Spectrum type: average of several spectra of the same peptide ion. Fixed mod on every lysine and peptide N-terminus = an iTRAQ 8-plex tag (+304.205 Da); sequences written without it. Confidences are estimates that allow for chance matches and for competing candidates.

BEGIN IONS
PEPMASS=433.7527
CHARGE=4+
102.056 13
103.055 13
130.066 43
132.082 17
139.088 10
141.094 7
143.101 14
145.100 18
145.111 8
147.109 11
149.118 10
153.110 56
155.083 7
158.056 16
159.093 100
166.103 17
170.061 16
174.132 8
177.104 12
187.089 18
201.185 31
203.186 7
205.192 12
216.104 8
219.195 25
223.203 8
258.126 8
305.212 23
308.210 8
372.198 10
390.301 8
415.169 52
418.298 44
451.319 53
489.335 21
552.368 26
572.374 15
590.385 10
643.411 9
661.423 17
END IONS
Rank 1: LATAWEGFTK, probability 0.99
Modifications: only the fixed ones
Explained intensity: 42%
Backbone bonds with an ion: 6 of 9
Identified fragments:
159.093 → imm. W
451.319 → y1
418.298 → b1
552.368 → y2
305.212 → cleaved tag
489.335 → b2
661.423 → b4
572.374 → b3-H2O
102.056 → imm. E
590.385 → b3
643.411 → b4-H2O
390.301 → a1

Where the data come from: In terms of species, the sample is from Escherichia coli. These are HCD spectra.